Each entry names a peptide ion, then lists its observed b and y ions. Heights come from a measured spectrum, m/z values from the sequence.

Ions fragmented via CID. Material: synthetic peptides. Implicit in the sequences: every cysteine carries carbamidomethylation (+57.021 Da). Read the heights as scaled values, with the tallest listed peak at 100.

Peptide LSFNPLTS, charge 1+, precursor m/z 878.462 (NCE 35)
320.1816 2 y3
417.2344 87 y4
462.2347 20 b4
531.2773 23 y5
559.2875 17 b5
672.3715 63 b6
678.3457 19 y6
765.3777 19 y7
773.4192 100 b7

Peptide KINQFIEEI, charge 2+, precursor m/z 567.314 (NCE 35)
242.1863 3 b2
242.6475 20 b4++
261.1445 12 y2
356.2292 4 b3
372.7238 5 b6++
390.1871 26 y3
437.2451 9 b7++
484.2878 16 b4
501.7664 100 b8++
503.2711 12 y4
631.3562 11 b5
650.3396 10 y5
744.4403 68 b6
778.3981 3 y6
873.4828 45 b7
892.4411 3 y7
1002.5255 54 b8

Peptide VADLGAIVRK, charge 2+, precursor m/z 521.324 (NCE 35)
171.1128 7 b2
286.1397 58 b3
293.7054 2 y5++
303.2139 8 y2
322.2161 5 y6++
378.7581 45 y7++
399.2238 8 b4
402.2823 20 y3
436.2716 59 y8++
448.2716 4 b9++
456.2453 9 b5
471.7902 42 y9++
515.3664 26 y4
527.2824 2 b6
586.4035 25 y5
640.3665 6 b7
643.4250 100 y6
739.4349 3 b8
756.5090 26 y7
871.5359 23 y8
895.5359 12 b9
942.5731 3 y9

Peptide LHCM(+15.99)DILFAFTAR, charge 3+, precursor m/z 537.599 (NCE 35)
175.1190 5 y1
246.1561 5 y2
247.6397 2 y4++
251.1503 1 b2
283.1583 4 y5++
347.2037 17 y3
356.6925 24 y6++
393.6673 18 b6++
411.1809 2 b3
413.2345 9 y7++
450.2093 52 b7++
469.7766 2 y8++
494.2722 78 y4
523.7435 64 b8++
527.2900 7 y9++
558.2163 2 b4
559.2621 100 b9++
565.3093 35 y5
632.7963 20 b10++
673.2432 4 b5
680.8231 5 y11++
683.3201 20 b11++
712.3777 43 y6
718.8387 1 b12++
749.3525 10 y12++
786.3273 15 b6
825.4617 9 y7
899.4114 19 b7
1046.4797 2 b8

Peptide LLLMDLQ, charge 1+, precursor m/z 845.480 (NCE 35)
260.1605 4 y2
340.2595 5 b3
471.3000 9 b4
506.2279 6 y4
586.3269 37 b5
619.3120 13 y5
699.4109 100 b6
732.3961 10 y6

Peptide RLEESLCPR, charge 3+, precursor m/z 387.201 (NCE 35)
136.5895 1 y2++
175.1190 4 y1
216.6048 9 y3++
264.6425 3 b4++
270.1924 4 b2
272.1717 25 y2
273.1469 22 y4++
308.1585 18 b5++
316.6629 7 y5++
364.7005 41 b6++
381.1842 100 y6++
399.2350 5 b3
432.2024 75 y3
444.7158 25 b7++
445.7055 4 y7++
502.2475 1 y8++
528.2776 7 b4
545.2864 10 y4
615.3097 22 b5
632.3185 3 y5
728.3937 4 b6

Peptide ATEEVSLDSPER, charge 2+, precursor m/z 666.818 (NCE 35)
302.1347 4 b3
401.2143 29 y3
402.1983 5 y7++
431.1772 12 b4
451.7325 2 y8++
488.2463 53 y4
516.2538 4 y9++
530.2457 33 b5
580.7751 13 y10++
603.2733 57 y5
617.2777 15 b6
631.2990 6 y11++
716.3574 27 y6
730.3618 14 b7
803.3893 100 y7
845.3887 35 b8
902.4578 27 y8
932.4207 20 b9
1031.5004 13 y9
1158.5161 3 b11
1160.5430 6 y10

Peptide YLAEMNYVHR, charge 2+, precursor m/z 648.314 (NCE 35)
277.1547 24 b2
312.1779 20 y2
348.1918 10 b3
410.2001 8 y6++
411.2463 20 y3
474.7214 7 y7++
477.2344 8 b4
510.2400 100 y8++
566.7820 29 y9++
574.3096 22 y4
608.2748 4 b5
688.3525 44 y5
722.3178 2 b6
819.3930 57 y6
885.3811 4 b7
948.4356 39 y7
984.4495 5 b8
1019.4727 86 y8
1121.5084 15 b9
1132.5568 2 y9

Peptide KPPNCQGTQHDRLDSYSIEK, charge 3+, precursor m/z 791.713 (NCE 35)
276.1554 7 y2
476.2715 5 y4
477.7426 2 y8++
555.7931 24 y9++
597.2814 5 b5
613.3066 5 y10++
632.2804 5 b11++
681.8361 5 y11++
710.3309 7 b12++
726.3668 32 y6
745.8654 5 y12++
766.8730 5 b13++
824.3865 37 b14++
841.3938 2 y7
867.9025 5 b15++
949.4341 7 b16++
954.4778 5 y8
968.9445 2 y16++
992.9501 7 b17++
1011.4677 5 b9
1025.9659 22 y17++
1049.4922 46 b18++
1074.4923 100 y18++
1110.5790 2 y9
1114.0134 51 b19++
1123.0188 34 y19++
1148.5266 2 b10
1263.5535 10 b11

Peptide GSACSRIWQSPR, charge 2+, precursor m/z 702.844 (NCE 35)
216.0979 4 b3
272.1717 21 y2
359.2037 32 y3
376.1285 7 b4
463.1606 4 b5
471.7670 9 y7++
487.2623 29 y4
515.2831 21 y8++
523.7454 2 b9++
567.2615 7 b10++
595.2984 11 y9++
615.7878 11 b11++
619.2617 34 b6
630.8170 14 y10++
673.3416 100 y5
674.3329 41 y11++
732.3458 18 b7
786.4257 54 y6
918.4250 34 b8
1029.5588 9 y8
1046.4836 45 b9
1133.5156 48 b10
1230.5684 20 b11

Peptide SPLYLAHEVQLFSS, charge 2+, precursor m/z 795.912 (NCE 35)
340.1503 7 y3
453.2344 3 y4
569.7982 15 b10++
574.3235 1 b5
581.2930 5 y5
626.3402 80 b11++
645.3607 2 b6
647.3273 1 y11++
680.3614 2 y6
699.8745 100 b12++
743.3904 52 b13++
752.3958 2 y13++
911.4622 1 b8
946.4629 2 y8
1010.5306 15 b9
1017.5000 2 y9
1130.5841 1 y10
1138.5891 19 b10
1251.6732 37 b11
1398.7416 4 b12

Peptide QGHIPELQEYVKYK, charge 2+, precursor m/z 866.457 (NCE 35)
323.1462 6 b3
436.2303 12 b4
773.9169 31 y12++
775.4097 6 b7
793.4041 19 b13++
802.4276 31 y13++
829.4454 6 y6
1296.6835 100 y10

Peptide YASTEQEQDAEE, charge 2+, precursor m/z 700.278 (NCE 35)
277.1030 15 y2
322.1397 5 b3
348.1401 4 y3
423.1874 4 b4
463.1671 23 y4
552.2300 42 b5
591.2256 40 y5
680.2886 56 b6
720.2682 23 y6
809.3312 28 b7
848.3268 42 y7
937.3898 51 b8
977.3694 10 y8
1052.4167 26 b9
1078.4171 8 y9
1123.4539 62 b10
1236.4862 3 y11
1252.4965 100 b11